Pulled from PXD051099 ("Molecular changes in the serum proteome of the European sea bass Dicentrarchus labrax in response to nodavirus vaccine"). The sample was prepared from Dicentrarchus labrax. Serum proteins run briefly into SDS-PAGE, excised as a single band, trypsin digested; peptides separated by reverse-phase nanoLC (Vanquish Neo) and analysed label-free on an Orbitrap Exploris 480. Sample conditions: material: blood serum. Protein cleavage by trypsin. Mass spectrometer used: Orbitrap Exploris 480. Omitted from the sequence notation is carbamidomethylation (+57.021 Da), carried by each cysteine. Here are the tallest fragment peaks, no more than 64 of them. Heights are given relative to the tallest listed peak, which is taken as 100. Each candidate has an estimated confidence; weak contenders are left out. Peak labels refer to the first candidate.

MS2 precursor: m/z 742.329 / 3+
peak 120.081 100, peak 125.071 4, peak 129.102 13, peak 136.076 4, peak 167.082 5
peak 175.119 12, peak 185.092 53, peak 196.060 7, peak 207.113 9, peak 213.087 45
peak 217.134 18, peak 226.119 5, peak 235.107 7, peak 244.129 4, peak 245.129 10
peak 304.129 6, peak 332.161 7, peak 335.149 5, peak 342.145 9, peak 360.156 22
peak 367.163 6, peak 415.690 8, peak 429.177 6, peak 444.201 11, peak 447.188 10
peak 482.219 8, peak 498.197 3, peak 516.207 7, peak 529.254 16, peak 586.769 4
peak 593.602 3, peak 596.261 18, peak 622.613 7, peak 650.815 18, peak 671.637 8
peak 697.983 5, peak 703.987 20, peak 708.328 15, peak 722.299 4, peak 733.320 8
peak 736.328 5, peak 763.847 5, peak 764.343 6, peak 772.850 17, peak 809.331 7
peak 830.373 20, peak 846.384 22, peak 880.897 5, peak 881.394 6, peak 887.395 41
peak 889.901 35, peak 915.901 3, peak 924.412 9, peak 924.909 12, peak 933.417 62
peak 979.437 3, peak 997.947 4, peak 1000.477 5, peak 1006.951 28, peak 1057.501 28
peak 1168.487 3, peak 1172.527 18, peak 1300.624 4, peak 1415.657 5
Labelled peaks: {"175.119": "y(1) +R", "335.149": "y(2) +C", "482.219": "y(3) +F", "596.261": "y(4) +N", "733.320": "y(5) +H", "367.163": "y(5)++", "830.373": "y(6) +P", "415.690": "y(6)++", "887.395": "y(7) +G", "444.201": "y(7)++", "1000.477": "y(8) +L", "1057.501": "y(9) +G", "529.254": "y(9)++", "1172.527": "y(10) +D", "586.769": "y(10)++", "1300.624": "y(11) +K", "650.815": "y(11)++", "1415.657": "y(12) +D", "708.328": "y(12)++", "772.850": "y(13)++ +E", "846.384": "y(14)++ +F", "889.901": "y(15)++ +S", "933.417": "y(16)++ +S", "622.613": "y(16)+++", "1006.951": "y(17)++ +F", "671.637": "y(17)+++", "703.987": "y(18)+++ +P", "213.087": "b(2) +DP", "360.156": "b(3) +F", "447.188": "b(4) +S", "1168.487": "b(10)", "763.847": "y(13)-H2O++", "764.343": "y(13)-NH3++", "880.897": "y(15)-H2O++", "881.394": "y(15)-NH3++", "924.412": "y(16)-H2O++", "924.909": "y(16)-NH3++", "997.947": "y(17)-H2O++", "342.145": "b(3)-H2O", "429.177": "b(4)-H2O", "516.207": "b(5)-H2O", "185.092": "a(2)", "332.161": "a(3)", "736.328": "p-H2O+++", "207.113": "int(FS-CO)", "217.134": "int(PF-CO)", "235.107": "int(FS)", "244.129": "int(DK)", "245.129": "int(PF)", "120.081": "imm F"}
Proposed sequence: DPFSSFEDKDGLGPHNFCR
Posterior probability: 99%
Intensity explained: 92%
Backbone bonds with an ion: 18 of 18
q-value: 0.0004
Measured neutral mass: 2223.965 Da
Cleavage: one end was not made by the enzyme
Residues whose order the peaks leave open: none